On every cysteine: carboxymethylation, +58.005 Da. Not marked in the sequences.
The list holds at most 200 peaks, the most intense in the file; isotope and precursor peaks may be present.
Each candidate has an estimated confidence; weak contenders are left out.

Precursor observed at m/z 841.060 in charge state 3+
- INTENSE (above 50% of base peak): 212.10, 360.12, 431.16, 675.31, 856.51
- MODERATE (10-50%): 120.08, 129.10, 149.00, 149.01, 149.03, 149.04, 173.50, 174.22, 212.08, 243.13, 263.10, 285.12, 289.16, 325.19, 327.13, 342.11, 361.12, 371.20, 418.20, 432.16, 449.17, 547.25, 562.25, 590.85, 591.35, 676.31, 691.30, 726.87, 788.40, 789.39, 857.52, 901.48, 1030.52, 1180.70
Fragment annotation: y2 at 289.16; y3 at 418.20; y4 at 547.25; y5 at 675.31; y6 at 788.40; y7 at 901.48; y8 at 1030.52; b4 at 449.17; b5 at 562.25; b6 at 691.30; b3-H2O at 360.12; b4-H2O at 431.16; a2 at 263.10; LE internal at 243.13; QEL internal at 371.20; F immonium at 120.08; b3-H2O isotope at 361.12; b4-H2O isotope at 432.16; y5 isotope at 676.31
Plausible peptides:
  (fo)-DFSALESQLQDTQELLQEENR, probability 85%
  something unlisted, probability 15%
Observed mass: 2520.158 Da
Residues whose order the peaks leave open: D1-A4, S7-Q13, N20-R21

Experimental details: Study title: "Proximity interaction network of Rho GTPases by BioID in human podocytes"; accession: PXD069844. Sample: Homo sapiens. Recorded for this sample: material: immortalized podocytes, streptavidin pulldown; treatment: BioID bait Rac1; genotype: nucleotide-free mutant. Protease used: trypsin. For these measurements the instrument was Orbitrap Fusion.